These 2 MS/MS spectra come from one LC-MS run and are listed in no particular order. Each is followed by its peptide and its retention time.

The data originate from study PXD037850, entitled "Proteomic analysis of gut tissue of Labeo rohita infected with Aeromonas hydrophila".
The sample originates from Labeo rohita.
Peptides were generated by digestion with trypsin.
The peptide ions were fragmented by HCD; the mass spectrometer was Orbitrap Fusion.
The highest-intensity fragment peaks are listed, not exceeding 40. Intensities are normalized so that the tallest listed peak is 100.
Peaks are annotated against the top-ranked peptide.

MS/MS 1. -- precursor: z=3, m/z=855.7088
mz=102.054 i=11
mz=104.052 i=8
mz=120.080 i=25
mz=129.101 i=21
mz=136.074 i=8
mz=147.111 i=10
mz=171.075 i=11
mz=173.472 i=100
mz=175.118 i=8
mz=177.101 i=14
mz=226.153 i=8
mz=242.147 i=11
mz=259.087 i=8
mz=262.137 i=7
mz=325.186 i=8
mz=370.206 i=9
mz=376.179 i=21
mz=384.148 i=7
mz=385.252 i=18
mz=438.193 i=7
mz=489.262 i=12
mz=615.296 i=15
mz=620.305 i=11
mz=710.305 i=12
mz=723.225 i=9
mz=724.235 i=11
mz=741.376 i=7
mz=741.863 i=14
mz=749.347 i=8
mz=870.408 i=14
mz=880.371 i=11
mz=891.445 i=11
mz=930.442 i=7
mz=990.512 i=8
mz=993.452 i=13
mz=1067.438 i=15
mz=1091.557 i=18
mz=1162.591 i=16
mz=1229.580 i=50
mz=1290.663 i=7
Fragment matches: y1 +K at 147.111, y2 +D at 262.137, y3 +N at 376.179, y4 +I at 489.262, y5 +M at 620.305, y6 +E at 749.347, y9 +GNM[+15.9949] at 1067.438, b2 +IQ at 242.147, b3 +Q at 370.206, b6 +LEE at 741.376, b7 +E at 870.408, y1-18 at 129.101, Imm-E at 102.054, Imm-M at 104.052
Likeliest peptide: IQQLEEELEEEQGNM[+15.9949]EMINDK, probable
Elution time: 70.0 minutes

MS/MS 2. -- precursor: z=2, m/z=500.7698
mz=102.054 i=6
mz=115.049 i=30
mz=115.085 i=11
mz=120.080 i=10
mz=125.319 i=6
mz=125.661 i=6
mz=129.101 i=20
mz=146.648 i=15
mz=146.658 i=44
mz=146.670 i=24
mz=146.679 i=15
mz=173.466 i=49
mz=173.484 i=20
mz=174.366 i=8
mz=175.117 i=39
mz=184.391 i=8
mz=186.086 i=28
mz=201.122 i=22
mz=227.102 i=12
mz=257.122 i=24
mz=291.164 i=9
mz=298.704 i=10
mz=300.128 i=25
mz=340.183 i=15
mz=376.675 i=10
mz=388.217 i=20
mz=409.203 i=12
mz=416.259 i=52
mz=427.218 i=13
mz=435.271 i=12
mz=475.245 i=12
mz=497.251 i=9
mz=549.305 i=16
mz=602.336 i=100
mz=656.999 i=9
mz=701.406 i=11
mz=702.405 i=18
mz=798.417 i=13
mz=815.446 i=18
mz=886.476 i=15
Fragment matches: y1 +R at 175.117, y4 +GAL at 416.259, y5 +W at 602.336, y6 +V at 701.406, y7 +N at 815.446, y8 +A at 886.476, b1 +[+43.0058]-A at 115.049, b2 +A at 186.086, b3 +N at 300.128, y7-17 at 798.417
Likeliest peptide: [+43.0058]-AANVWGALR, probable
Elution time: 84.3 minutes